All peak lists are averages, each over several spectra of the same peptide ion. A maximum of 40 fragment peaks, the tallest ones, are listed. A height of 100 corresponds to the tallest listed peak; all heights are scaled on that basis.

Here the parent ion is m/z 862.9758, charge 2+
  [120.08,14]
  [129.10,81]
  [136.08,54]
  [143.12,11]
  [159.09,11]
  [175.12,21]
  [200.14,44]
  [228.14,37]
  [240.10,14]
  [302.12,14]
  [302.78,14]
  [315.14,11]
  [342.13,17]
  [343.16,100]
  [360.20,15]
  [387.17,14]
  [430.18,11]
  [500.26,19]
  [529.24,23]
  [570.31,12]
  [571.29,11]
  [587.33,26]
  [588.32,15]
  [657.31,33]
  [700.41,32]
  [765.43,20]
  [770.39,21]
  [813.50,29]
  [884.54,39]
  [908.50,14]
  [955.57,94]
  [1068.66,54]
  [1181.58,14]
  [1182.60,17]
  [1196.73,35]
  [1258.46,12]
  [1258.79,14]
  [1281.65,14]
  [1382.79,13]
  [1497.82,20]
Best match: [+57.0215]-VADWQIAAILNIGQR (0.99)
Modifications: carbamidomethylation on the N-terminus | Elemental formula: C77H125N23O22 | Theoretical neutral mass: 1723.9370 Da | Share of listed intensity explained: 73% | Bonds covered: 11 of 14 | Order not shown by the fragments: V1-A2, N11-I12, G13-Q14
Labelled peaks: 129.10 (a1), 159.09 (W immonium), 175.12 (y1), 200.14 (a2), 228.14 (b2), 302.12 (DW internal), 315.14 (WQ internal), 343.16 (b3), 360.20 (y3), 430.18 (DWQ internal), 529.24 (b4), 570.31 (y5-NH3), 587.33 (y5), 657.31 (b5), 700.41 (y6), 770.39 (b6), 813.50 (y7), 884.54 (y8), 955.57 (y9), 1068.66 (y10), 1196.73 (y11), 1382.79 (y12), 1497.82 (y13)

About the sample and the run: The sample comes from Escherichia coli. The fragments were produced by HCD.